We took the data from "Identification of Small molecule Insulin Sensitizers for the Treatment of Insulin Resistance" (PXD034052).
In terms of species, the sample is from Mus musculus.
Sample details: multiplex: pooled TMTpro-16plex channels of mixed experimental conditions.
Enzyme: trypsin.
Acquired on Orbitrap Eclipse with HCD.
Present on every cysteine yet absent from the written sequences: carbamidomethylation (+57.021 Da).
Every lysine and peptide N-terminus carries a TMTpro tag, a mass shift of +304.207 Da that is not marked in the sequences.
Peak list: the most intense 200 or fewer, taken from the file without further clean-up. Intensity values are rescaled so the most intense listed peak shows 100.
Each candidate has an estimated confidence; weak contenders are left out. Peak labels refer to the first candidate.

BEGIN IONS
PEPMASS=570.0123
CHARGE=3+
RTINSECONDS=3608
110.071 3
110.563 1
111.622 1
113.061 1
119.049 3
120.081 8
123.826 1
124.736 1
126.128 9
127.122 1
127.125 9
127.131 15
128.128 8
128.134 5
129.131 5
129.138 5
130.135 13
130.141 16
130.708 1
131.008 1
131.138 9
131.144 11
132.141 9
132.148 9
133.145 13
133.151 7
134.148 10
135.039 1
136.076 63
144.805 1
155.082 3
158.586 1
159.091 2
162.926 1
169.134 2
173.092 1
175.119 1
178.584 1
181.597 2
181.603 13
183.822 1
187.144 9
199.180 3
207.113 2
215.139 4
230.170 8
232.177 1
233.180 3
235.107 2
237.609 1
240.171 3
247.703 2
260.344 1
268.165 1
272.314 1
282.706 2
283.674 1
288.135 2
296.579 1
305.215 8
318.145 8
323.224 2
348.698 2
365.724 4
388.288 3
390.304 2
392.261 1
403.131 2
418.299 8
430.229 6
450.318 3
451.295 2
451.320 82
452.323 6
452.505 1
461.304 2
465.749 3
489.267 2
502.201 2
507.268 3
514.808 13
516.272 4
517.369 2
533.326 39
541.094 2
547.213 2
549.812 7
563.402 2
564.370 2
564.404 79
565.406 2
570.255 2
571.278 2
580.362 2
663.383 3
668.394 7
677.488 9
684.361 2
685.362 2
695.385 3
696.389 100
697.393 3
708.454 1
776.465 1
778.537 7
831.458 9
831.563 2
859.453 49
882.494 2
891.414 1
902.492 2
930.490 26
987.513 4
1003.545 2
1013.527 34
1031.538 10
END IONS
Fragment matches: reporter ion (126.128) | reporter ion (127.122) | reporter ion (127.125) | reporter ion (127.131) | reporter ion (128.128) | reporter ion (128.134) | reporter ion (129.131) | reporter ion (129.138) | reporter ion (130.135) | reporter ion (130.141) | reporter ion (131.138) | reporter ion (131.144) | reporter ion (132.141) | reporter ion (132.148) | reporter ion (133.145) | reporter ion (133.151) | reporter ion (134.148) | imm Y (136.076) | internal AT-H2O (155.082) | internal AT (173.092) | internal TL-CO (187.144) | internal YA-CO (207.113) | internal TL (215.139) | internal YA (235.107) | y2^2+ (282.706) | cleaved tag (305.215) | a1 (390.304) | b1 (418.299) | y1 (451.320) | y1 13C (452.323) | b2 (533.326) | y2 (564.404) | y2 13C (565.406) | a3 (668.394) | y3 (677.488) | b3 (696.389) | b3 13C (697.393) | y4 (778.537) | a4 (831.458) | y5-H2O (831.563) | b4 (859.453) | a5 (902.492) | b5 (930.490) | a6 (1003.545) | b6-H2O (1013.527) | b6 (1031.538)
Proposed peptide: LDYYATLLK
How sure: confident
Error: +2.7 ppm; Cleavages seen: 8 of 8; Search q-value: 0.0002; Protein match: AP-1 complex subunit beta-1 (Ap1b1, O35643); Position in protein: 274-282; Peptide ends: one end was not made by the enzyme; Order taken from the database: none